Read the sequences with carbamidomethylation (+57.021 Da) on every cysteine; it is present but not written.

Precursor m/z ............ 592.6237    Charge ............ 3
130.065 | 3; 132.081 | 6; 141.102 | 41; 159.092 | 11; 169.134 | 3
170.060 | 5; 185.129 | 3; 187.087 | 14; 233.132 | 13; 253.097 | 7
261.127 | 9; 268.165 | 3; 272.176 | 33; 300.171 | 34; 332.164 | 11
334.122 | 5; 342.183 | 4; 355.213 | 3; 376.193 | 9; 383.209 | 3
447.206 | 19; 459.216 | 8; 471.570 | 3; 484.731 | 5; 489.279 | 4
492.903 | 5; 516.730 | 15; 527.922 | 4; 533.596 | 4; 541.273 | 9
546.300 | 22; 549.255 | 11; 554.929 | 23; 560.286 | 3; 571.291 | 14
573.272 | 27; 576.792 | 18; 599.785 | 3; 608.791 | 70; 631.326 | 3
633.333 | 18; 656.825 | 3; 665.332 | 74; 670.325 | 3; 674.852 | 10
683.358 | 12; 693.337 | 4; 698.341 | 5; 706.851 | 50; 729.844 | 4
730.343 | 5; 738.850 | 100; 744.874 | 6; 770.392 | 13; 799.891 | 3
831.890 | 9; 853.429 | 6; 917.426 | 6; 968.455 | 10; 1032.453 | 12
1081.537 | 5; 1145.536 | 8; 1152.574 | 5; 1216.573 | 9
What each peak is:
159.09	immonium W
185.13	internal IA
233.13	internal M(+15.99)I-CO
261.13	internal M(+15.99)I
272.18	a2
300.17	b2
332.16	internal M(+15.99)IA
334.12	internal WM(+15.99)
342.18	y6++
376.19	y3
383.21	b3-CH4SO
447.21	b3
459.22	y8++
484.73	y9-CH4SO++
489.28	y4
492.90	y13+++
516.73	y9++
541.27	y10-CH4SO++
546.30	y5
554.93	y14+++
560.29	b4
571.29	prec-CH4SO+++
573.27	y10++
576.79	y11-CH4SO++
599.79	y11-H2O++
608.79	y11++
631.33	b5
633.33	y12-CH4SO++
656.83	y12-NH3++
665.33	y12++
683.36	y6
706.85	y13-CH4SO++
729.84	y13-H2O++
730.34	y13-NH3++
738.85	y13++
770.39	y7
799.89	y14-CH4SO++
831.89	y14++
853.43	y8-CH4SO
917.43	y8
968.46	y9-CH4SO
1032.45	y9
1081.54	y10-CH4SO
1145.54	y10
1152.57	y11-CH4SO
1216.57	y11
Best match: LWM(+15.99)IALDM(+15.99)SHGINSR
Estimated probability: 99%
Calculated mass: 1774.8495 Da
Mass error: -0.1 ppm
Explained intensity: 84%
Bond coverage: 12 of 14
Taxon: Caenorhabditis elegans
Residues whose order the peaks leave open: N13-R15

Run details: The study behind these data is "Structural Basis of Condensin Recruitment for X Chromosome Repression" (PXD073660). Sampled organism(s): Caenorhabditis elegans. enzyme=trypsin. The peptides were measured on Orbitrap Ascend.